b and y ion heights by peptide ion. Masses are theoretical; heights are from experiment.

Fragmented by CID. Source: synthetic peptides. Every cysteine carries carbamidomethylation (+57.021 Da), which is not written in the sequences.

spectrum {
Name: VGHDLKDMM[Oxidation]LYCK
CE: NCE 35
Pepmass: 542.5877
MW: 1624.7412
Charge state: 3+
mz | Height | assignment
----- | ----- | -----
157.0972 | 4 | b2
205.0951 | 21 | b4++
261.6372 | 10 | b5++
292.1490 | 16 | y4++
294.1561 | 127 | b3
307.1435 | 73 | y2
325.6847 | 35 | b6++
365.6667 | 51 | y5++
383.1981 | 91 | b7++
409.1830 | 195 | b4
431.1870 | 115 | y6++
448.7184 | 108 | b8++
470.2068 | 181 | y3
488.7005 | 119 | y7++
522.2361 | 307 | b9++
522.2671 | 307 | b5
552.7480 | 101 | y8++
578.7781 | 91 | b10++
583.2908 | 239 | y4
609.2900 | 609 | y9++
650.3621 | 70 | b6
660.3098 | 100 | b11++
666.8035 | 1000 | y10++
730.3262 | 132 | y5
735.3329 | 278 | y11++
740.3251 | 142 | b12++
763.8436 | 384 | y12++
765.3890 | 112 | b7
861.3668 | 90 | y6
896.4294 | 26 | b8
976.3937 | 79 | y7
1043.4648 | 6 | b9
1104.4886 | 5 | y8
1156.5490 | 15 | b10
1217.5728 | 4 | y9
1319.6123 | 8 | b11
1332.5996 | 2 | y10
}

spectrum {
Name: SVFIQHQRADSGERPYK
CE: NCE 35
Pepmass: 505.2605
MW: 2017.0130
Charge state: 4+
mz | Height | assignment
----- | ----- | -----
147.1128 | 1 | y1
187.1077 | 21 | b2
188.4482 | 2 | y4+++
204.1181 | 1 | y3++
250.4695 | 1 | y6+++
282.1686 | 5 | y4++
310.1761 | 1 | y2
332.8506 | 1 | b8+++
334.1761 | 10 | b3
341.5016 | 1 | y9+++
375.2007 | 1 | y6++
393.5353 | 3 | y10+++
394.8720 | 1 | b10+++
407.2289 | 2 | y3
418.7167 | 37 | y7++
420.7218 | 3 | b7++
423.8827 | 1 | b11+++
436.2215 | 16 | y11+++
442.8898 | 2 | b12+++
447.2602 | 3 | b4
476.2302 | 7 | y8++
481.9078 | 26 | y12+++
498.7723 | 21 | b8++
511.7487 | 1 | y9++
524.5939 | 32 | y13+++
534.2909 | 1 | b9++
537.9377 | 2 | b14+++
570.2886 | 4 | b15+++
575.3188 | 2 | b5
589.7993 | 4 | y10++
591.8044 | 42 | b10++
611.3115 | 1000 | y15+++
624.6431 | 25 | b16+++
635.3204 | 7 | b11++
644.3342 | 9 | y16+++
653.8286 | 11 | y11++
663.8311 | 2 | b12++
692.3726 | 2 | y5
712.3777 | 4 | b6
722.3580 | 15 | y12++
728.3524 | 5 | b13++
749.3940 | 1 | y6
786.3873 | 19 | y13++
836.4261 | 5 | y7
840.4363 | 2 | b7
842.9293 | 2 | y14++
951.4531 | 1 | y8
996.5374 | 3 | b8
1022.4902 | 1 | y9
1269.6334 | 1 | b11
}

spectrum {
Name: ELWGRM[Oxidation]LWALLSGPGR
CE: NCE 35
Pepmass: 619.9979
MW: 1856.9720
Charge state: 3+
mz | Height | assignment
----- | ----- | -----
175.1190 | 2 | y1
232.1404 | 1 | y2
237.1270 | 1 | y5++
243.1339 | 10 | b2
293.6690 | 4 | y6++
329.1932 | 111 | y3
350.2110 | 6 | y7++
385.7296 | 9 | y8++
386.2146 | 734 | y4
395.1892 | 3 | b6++
429.2133 | 5 | b3
451.7313 | 7 | b7++
473.2467 | 555 | y5
478.7693 | 13 | y9++
486.2347 | 5 | b4
535.3113 | 22 | y10++
544.7709 | 47 | b8++
580.2895 | 123 | b9++
586.3307 | 214 | y6
636.8315 | 385 | b10++
642.3358 | 6 | b5
693.3735 | 632 | b11++
699.4148 | 76 | y7
715.3903 | 22 | y13++
736.8896 | 1000 | b12++
765.4003 | 48 | b13++
770.4519 | 51 | y8
789.3712 | 6 | b6
808.4299 | 37 | y14++
813.9267 | 4 | b14++
842.4374 | 13 | b15++
864.9720 | 7 | y15++
902.4553 | 14 | b7
956.5312 | 9 | y9
1069.6152 | 3 | y10
1088.5345 | 13 | b8
1159.5717 | 21 | b9
1272.6558 | 8 | b10
1385.7399 | 1 | b11
1472.7719 | 1 | b12
}

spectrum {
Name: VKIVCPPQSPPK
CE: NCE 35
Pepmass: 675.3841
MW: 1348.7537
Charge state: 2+
mz | Height | assignment
----- | ----- | -----
228.1707 | 121 | b2
244.1656 | 34 | y2
327.1845 | 23 | y6++
341.2183 | 329 | y3
341.2547 | 329 | b3
349.2069 | 3 | b6++
428.2504 | 58 | y4
440.3231 | 129 | b4
455.7262 | 23 | y8++
505.2604 | 14 | y9++
505.2786 | 14 | b9++
556.3090 | 21 | y5
561.8024 | 38 | y10++
600.3538 | 416 | b5
602.3314 | 40 | b11++
625.8499 | 253 | y11++
653.3617 | 193 | y6
697.4066 | 27 | b6
750.4145 | 1000 | y7
794.4593 | 8 | b7
910.4451 | 688 | y8
922.5179 | 52 | b8
1009.5135 | 758 | y9
1009.5499 | 758 | b9
1106.6027 | 22 | b10
1122.5975 | 620 | y10
1203.6554 | 16 | b11
}

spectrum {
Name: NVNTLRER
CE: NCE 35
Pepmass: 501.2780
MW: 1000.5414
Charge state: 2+
mz | Height | assignment
----- | ----- | -----
175.1190 | 511 | y1
214.1186 | 249 | b2
287.1770 | 58 | y4++
304.1616 | 129 | y2
328.1616 | 100 | b3
337.7008 | 105 | y5++
394.7223 | 301 | y6++
414.2221 | 10 | b7++
429.2092 | 59 | b4
444.2565 | 372 | y7++
460.2627 | 61 | y3
542.2933 | 10 | b5
573.3467 | 104 | y4
674.3944 | 97 | y5
698.3944 | 172 | b6
788.4373 | 234 | y6
827.4370 | 1000 | b7
}

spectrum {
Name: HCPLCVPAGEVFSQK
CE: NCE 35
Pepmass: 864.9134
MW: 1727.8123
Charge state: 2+
mz | Height | assignment
----- | ----- | -----
275.1714 | 3 | y2
298.0968 | 189 | b2
362.2034 | 18 | y3
395.1496 | 6 | b3
433.2243 | 5 | y8++
468.2149 | 7 | b8++
496.7257 | 9 | b9++
508.2337 | 30 | b4
509.2718 | 40 | y4
531.2849 | 18 | y10++
561.2469 | 16 | b10++
608.3402 | 61 | y5
610.7812 | 19 | b11++
611.3002 | 1 | y11++
668.2643 | 60 | b5
684.3154 | 13 | b12++
716.3687 | 40 | y13++
727.8314 | 12 | b13++
737.3828 | 18 | y6
767.3327 | 236 | b6
791.8607 | 32 | b14++
794.4043 | 37 | y7
796.3840 | 483 | y14++
935.4226 | 26 | b8
962.4942 | 474 | y9
992.4441 | 6 | b9
1061.5626 | 116 | y10
1121.4867 | 55 | b10
1220.5551 | 57 | b11
1221.5933 | 115 | y11
1334.6772 | 21 | y12
1367.6235 | 53 | b12
1431.7301 | 1000 | y13
1454.6555 | 23 | b13
1582.7141 | 22 | b14
1591.7607 | 18 | y14
}

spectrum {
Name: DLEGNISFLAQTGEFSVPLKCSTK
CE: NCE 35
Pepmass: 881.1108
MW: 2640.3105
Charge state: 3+
mz | Height | assignment
----- | ----- | -----
312.1627 | 6 | y5++
335.1925 | 5 | y3
358.1609 | 26 | b3
415.1823 | 7 | b4
417.2311 | 20 | y7++
466.7653 | 21 | y8++
495.2232 | 18 | y4
510.2813 | 18 | y9++
529.2253 | 31 | b5
583.8156 | 20 | y10++
623.3181 | 13 | y5
642.3093 | 119 | b6
648.3369 | 23 | y11++
676.8476 | 28 | y12++
729.3414 | 31 | b7
736.4022 | 23 | y6
791.4007 | 162 | y14++
826.9193 | 219 | y15++
833.4550 | 55 | y7
932.5234 | 26 | y8
956.9955 | 251 | y17++
989.4938 | 33 | b9
1000.5115 | 1000 | y18++
1019.5554 | 24 | y9
1057.0536 | 235 | y19++
1060.5310 | 63 | b10
1074.0546 | 24 | b20++
1142.5857 | 360 | y21++
1154.0699 | 12 | b21++
1166.6238 | 22 | y10
1188.5895 | 23 | b11
1207.1071 | 149 | y22++
1248.1097 | 22 | b23++
1263.6490 | 17 | y23++
1289.6372 | 9 | b12
1295.6664 | 17 | y11
1346.6587 | 2 | b13
1352.6879 | 12 | y12
1453.7356 | 8 | y13
1475.7013 | 1 | b14
1581.7941 | 1 | y14
1808.8701 | 1 | b17
}

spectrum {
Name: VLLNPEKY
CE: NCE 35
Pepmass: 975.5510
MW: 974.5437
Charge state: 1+
mz | Height | assignment
----- | ----- | -----
310.1761 | 129 | y2
326.2438 | 21 | b3
439.2187 | 46 | y3
440.2867 | 141 | b4
536.2715 | 1000 | y4
537.3395 | 64 | b5
650.3144 | 295 | y5
666.3821 | 277 | b6
763.3985 | 280 | y6
794.4771 | 470 | b7
876.4825 | 45 | y7
}

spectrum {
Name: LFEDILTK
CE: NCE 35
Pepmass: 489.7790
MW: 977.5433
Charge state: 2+
mz | Height | assignment
----- | ----- | -----
147.1128 | 8 | y1
248.1605 | 36 | y2
261.1598 | 268 | b2
295.1814 | 6 | y5++
361.2445 | 33 | y3
390.2024 | 30 | b3
433.2369 | 50 | y7++
474.3286 | 40 | y4
505.2293 | 15 | b4
589.3555 | 99 | y5
618.3134 | 15 | b5
718.3981 | 1000 | y6
731.3974 | 28 | b6
832.4451 | 18 | b7
865.4666 | 126 | y7
}

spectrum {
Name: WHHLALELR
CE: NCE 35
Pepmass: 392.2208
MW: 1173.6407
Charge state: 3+
mz | Height | assignment
----- | ----- | -----
175.1190 | 78 | y1
209.1264 | 17 | y3++
231.1059 | 27 | b3++
265.6685 | 266 | y4++
287.6479 | 118 | b4++
288.2030 | 332 | y2
301.1870 | 104 | y5++
323.1664 | 800 | b5++
324.1455 | 85 | b2
357.7291 | 245 | y6++
379.7085 | 444 | b6++
417.2456 | 544 | y3
426.2585 | 159 | y7++
444.2298 | 279 | b7++
461.2044 | 270 | b3
494.7880 | 682 | y8++
500.7718 | 40 | b8++
530.3297 | 1000 | y4
574.2885 | 64 | b4
601.3668 | 262 | y5
645.3256 | 94 | b5
714.4509 | 39 | y6
758.4097 | 13 | b6
851.5098 | 3 | y7
887.4523 | 2 | b7
}

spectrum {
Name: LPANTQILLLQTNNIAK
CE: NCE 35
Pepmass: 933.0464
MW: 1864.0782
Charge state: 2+
mz | Height | assignment
----- | ----- | -----
282.1812 | 13 | b3
331.2340 | 24 | y3
396.2242 | 55 | b4
445.2769 | 44 | y4
451.2587 | 15 | y8++
497.2718 | 44 | b5
559.3198 | 109 | y5
564.3428 | 15 | y10++
625.3304 | 208 | b6
660.3675 | 362 | y6
735.4379 | 8 | y13++
738.4145 | 250 | b7
788.4261 | 674 | y7
792.4594 | 4 | y14++
827.9780 | 7 | y15++
851.4985 | 346 | b8
876.5043 | 235 | y16++
901.5101 | 1000 | y8
964.5826 | 347 | b9
1014.5942 | 775 | y9
1077.6666 | 247 | b10
1127.6783 | 986 | y10
1205.7252 | 153 | b11
1240.7623 | 498 | y11
1306.7729 | 38 | b12
1368.8209 | 270 | y12
1420.8158 | 37 | b13
1469.8687 | 168 | y13
1534.8588 | 42 | b14
1583.9115 | 94 | y14
1647.9429 | 70 | b15
1654.9486 | 86 | y15
1718.9800 | 36 | b16
1752.0015 | 2 | y16
}